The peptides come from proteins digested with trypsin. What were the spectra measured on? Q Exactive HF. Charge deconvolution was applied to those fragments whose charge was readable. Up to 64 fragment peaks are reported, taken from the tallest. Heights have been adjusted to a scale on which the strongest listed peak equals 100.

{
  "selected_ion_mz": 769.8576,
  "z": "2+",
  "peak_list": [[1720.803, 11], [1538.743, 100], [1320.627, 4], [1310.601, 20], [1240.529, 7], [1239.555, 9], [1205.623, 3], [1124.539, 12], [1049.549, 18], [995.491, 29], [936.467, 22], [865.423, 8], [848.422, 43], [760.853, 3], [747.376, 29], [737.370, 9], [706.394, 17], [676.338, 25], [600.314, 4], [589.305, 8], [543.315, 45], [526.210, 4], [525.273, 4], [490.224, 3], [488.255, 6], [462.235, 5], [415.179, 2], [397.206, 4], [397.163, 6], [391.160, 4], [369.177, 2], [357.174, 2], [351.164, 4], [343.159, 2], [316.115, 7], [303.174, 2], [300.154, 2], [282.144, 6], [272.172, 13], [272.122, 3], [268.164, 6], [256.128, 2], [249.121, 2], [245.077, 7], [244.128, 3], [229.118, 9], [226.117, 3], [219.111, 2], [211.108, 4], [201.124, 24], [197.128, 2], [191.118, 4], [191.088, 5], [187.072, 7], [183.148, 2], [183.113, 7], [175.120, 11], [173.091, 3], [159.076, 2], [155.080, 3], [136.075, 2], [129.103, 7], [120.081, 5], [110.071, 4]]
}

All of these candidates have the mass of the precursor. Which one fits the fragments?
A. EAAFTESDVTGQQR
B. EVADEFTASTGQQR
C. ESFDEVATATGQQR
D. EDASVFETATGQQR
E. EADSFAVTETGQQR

Answer: B (EVADEFTASTGQQR). Compare the matched b and y ions: 5 for A, 14 for B, 4 for C, 6 for D and 5 for E.

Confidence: almost certain
Ions assigned: y1 +R (175.120), y2 +Q (303.174), y4 +GQ (488.255), y5 +T (589.305), y6 +S (676.338), y7 +A (747.376), y8 +T (848.422), y9 +F (995.491), y10 +E (1124.539), y11 +D (1239.555), y12 +A (1310.601), b2 +EV (229.118), b3 +A (300.154), b4 +D (415.179), b2-H2O (211.108), b3-H2O (282.144), b5-H2O (526.210), a2 (201.124), prec-H2O^2+ (760.853), int(ADE) (316.115), F immonium (120.081)